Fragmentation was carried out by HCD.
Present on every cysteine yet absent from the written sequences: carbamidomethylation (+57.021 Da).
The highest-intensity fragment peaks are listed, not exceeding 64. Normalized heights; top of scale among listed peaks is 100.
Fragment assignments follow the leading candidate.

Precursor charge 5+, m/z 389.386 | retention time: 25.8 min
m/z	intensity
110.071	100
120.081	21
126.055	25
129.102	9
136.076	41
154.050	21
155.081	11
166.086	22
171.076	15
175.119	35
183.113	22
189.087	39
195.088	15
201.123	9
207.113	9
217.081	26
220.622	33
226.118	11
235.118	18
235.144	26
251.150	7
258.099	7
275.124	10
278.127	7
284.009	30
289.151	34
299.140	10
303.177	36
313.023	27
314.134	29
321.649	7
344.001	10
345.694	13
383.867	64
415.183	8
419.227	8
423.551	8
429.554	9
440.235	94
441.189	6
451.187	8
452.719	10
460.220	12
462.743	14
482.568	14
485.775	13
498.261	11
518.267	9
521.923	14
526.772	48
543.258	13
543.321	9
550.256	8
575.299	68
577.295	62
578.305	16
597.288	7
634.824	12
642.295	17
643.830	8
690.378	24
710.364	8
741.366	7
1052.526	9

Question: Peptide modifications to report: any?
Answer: Yes. Reportable: oxidation on M4.

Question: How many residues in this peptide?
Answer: A total of 17 residues.

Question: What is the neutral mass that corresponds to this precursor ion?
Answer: Taking the proton mass 1.00728 off the m/z and then multiplying by 5 gives 1941.894 Da.

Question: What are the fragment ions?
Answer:
m/z 175.119: y1 +R
m/z 303.177: y2 +Q
m/z 440.235: y3 +H
m/z 220.622: y3^2
m/z 577.295: y4 +H
m/z 289.151: y4^2
m/z 690.378: y5 +L
m/z 345.694: y5^2
m/z 419.227: y6^2 +F
m/z 462.743: y7^2 +S
m/z 498.261: y8^2 +A
m/z 526.772: y9^2 +G
m/z 575.299: y10^2 +P
m/z 383.867: y10^3
m/z 643.830: y11^2 +H
m/z 429.554: y11^3
m/z 543.258: y14^3 +M(ox)GH
m/z 217.081: b2 +SE
m/z 634.824: y11-H2O^2
m/z 189.087: a2
m/z 155.081: int(PG)
m/z 195.088: int(GH)
m/z 226.118: int(PGA)
m/z 235.118: int(HP)
m/z 251.150: int(LH)
m/z 275.124: int(HH)
m/z 441.189: int(VM(ox)GH)
m/z 460.220: int(PGASF)
m/z 110.071: immonium H
m/z 120.081: immonium F

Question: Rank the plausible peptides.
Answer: SEVM(ox)GHHPGASFLHHQR
Estimated probability: 99%

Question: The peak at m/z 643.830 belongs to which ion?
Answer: Peak at m/z 643.830, assigned y11^2: the last 11 residues (HPGASFLHHQR), charge 2+.

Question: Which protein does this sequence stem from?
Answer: Low-density lipoprotein receptor class A domain-containing protein 4 (LDLRAD4, O15165), residues 256 to 272.

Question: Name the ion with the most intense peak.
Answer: The peak at m/z 110.071 belongs to immonium H, i.e. the immonium ion of histidine.